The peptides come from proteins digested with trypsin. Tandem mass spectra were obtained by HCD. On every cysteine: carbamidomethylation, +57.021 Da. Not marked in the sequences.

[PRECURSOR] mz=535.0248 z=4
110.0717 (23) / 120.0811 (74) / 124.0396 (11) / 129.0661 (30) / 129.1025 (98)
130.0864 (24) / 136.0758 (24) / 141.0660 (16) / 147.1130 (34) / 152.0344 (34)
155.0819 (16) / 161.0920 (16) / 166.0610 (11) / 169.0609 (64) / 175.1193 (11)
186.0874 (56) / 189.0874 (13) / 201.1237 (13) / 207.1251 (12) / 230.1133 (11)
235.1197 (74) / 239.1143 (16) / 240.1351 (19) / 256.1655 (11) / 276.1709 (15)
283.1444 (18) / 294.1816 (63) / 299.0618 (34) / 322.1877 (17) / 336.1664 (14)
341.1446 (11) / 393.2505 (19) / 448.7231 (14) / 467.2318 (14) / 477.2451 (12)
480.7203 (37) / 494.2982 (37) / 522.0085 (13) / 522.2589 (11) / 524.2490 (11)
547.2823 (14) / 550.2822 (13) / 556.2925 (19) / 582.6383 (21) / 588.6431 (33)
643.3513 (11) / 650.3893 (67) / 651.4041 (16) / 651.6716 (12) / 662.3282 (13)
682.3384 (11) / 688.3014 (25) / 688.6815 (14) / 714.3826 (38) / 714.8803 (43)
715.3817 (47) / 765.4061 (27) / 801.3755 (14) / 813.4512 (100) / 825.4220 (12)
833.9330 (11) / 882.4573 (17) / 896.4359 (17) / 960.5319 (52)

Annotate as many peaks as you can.
147.1130 [y1 +K], 294.1816 [y2 +F], 393.2505 [y3 +V], 494.2982 [y4 +T], 650.3893 [y6 +GV], 813.4512 [y7 +Y], 714.8803 [y12^2], 765.4061 [y13^2 +T], 833.9330 [y14^2 +H], 556.2925 [y14^3], 882.4573 [y15^2 +P], 588.6431 [y15^3], 186.0874 [b2 +GQ], 129.1025 [y1-H2O], 130.0864 [y1-NH3], 276.1709 [y2-H2O], 825.4220 [y14-NH3^2], 169.0609 [b2-NH3], 161.0920 [int(TS-CO)], 189.0874 [int(TS)], 201.1237 [int(VT)], 207.1251 [int(PH-CO)], 230.1133 [int(QT)], 235.1197 [int(PH)], 239.1143 [int(HT)], 336.1664 [int(PHT)], 341.1446 [int(PNE)], 467.2318 [int(FYGV)], 110.0717 [imm(H)], 120.0811 [imm(F)], 136.0758 [imm(Y)], 715.3817 [y12^2 M+1]

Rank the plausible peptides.
GQTSPHTPNEKFYGVTVFK, near certain

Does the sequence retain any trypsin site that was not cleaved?
After K11; 1 in total.